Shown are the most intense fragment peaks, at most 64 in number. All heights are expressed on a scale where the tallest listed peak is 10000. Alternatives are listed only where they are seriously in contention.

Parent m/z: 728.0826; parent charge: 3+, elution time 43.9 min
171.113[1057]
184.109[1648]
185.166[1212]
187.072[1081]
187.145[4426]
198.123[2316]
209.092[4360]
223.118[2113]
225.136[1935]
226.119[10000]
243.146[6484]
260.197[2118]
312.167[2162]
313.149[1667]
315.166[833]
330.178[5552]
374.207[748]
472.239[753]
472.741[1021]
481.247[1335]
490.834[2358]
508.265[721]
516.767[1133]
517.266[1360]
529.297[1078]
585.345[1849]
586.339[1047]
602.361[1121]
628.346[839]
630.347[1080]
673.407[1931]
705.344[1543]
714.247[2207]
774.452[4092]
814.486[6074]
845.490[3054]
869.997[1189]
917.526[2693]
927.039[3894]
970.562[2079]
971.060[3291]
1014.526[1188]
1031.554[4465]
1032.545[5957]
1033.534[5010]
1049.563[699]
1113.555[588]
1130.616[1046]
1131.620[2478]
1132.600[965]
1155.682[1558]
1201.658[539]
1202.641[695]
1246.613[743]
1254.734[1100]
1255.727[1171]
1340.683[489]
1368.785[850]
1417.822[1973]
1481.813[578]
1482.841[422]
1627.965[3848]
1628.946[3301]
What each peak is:
y2: 260.197
y3^2: 187.145
y10: 1155.682
y11: 1254.734
y12: 1417.822
y14: 1627.965
y14^2: 814.486
y16^2: 927.039
y17^2: 970.562
b2: 243.146
b3: 330.178
y15-17^2: 869.997
b2-18: 225.136
b2-17: 226.119
b3-18: 312.167
b3-17: 313.149
b7-18^2: 374.207
y17^2+i: 971.060
y11+i: 1255.727
Possible identities:
1) NKSPQPIYVNSTRPNIIIK, probability 90%
Calculated monoisotopic mass: 2181.2270 Da
Precursor error: -0.5 ppm
Cleavages seen: 8 of 18
Protein: Pv-fam-g protein (PF3D7_1455300, Q8IKS5)
Residues: 229-247
Protein's organism: Plasmodium falciparum
Stretches of unproven order: N1-K2, P4-Q5, P6-I7, N10-I16, I18-K19

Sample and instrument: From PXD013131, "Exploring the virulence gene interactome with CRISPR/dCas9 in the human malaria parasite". Sampled organism(s): Plasmodium falciparum 3D7. Experimental condition: strain: 3D7. The protease used was trypsin. Fragment spectra were generated by HCD and measured on Q Exactive HF-X.